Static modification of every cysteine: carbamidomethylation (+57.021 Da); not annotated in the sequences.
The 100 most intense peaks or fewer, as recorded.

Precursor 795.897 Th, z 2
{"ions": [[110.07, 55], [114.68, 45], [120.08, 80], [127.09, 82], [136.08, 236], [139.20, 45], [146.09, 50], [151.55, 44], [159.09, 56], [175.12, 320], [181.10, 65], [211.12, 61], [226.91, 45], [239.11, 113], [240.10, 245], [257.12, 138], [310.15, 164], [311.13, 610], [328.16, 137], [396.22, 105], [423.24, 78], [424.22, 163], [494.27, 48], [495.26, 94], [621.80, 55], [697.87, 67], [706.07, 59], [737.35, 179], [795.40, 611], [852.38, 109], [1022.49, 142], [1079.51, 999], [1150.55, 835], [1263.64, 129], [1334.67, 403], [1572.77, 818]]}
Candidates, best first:
* QQALAGGIDAQTFDR (99%)
Mods: none
Formula: C67H107N21O24
Share of listed intensity explained: 67%
Annotation:
1079.51,y10+
1150.55,y11+
311.13,b3-NH3+
1334.67,y13+
175.12,y1+
240.10,b2-NH3+
737.35,y6+
310.15,b3-H2O+
424.22,b4-NH3+
1022.49,y9+
257.12,b2+
328.16,b3+
1263.64,y12+
239.11,b2-H2O+
852.38,y7+
495.26,b5-NH3+
120.08,immonium F
423.24,b4-H2O+
494.27,b5-H2O+

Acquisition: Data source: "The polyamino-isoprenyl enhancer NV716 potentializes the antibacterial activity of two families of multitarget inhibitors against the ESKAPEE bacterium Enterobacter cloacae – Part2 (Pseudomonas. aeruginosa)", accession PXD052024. Taxonomy: Pseudomonas aeruginosa BWHPSA046. Sample details: strain: PAO1; material: total cell lysate; extract: streptavidin enrichment of desthiobiotin-clicked proteins. The proteins had been digested by trypsin. MS used: Q Exactive Plus. Multiply charged fragments may be listed at their singly charged m/z, since the data were charge-deconvoluted.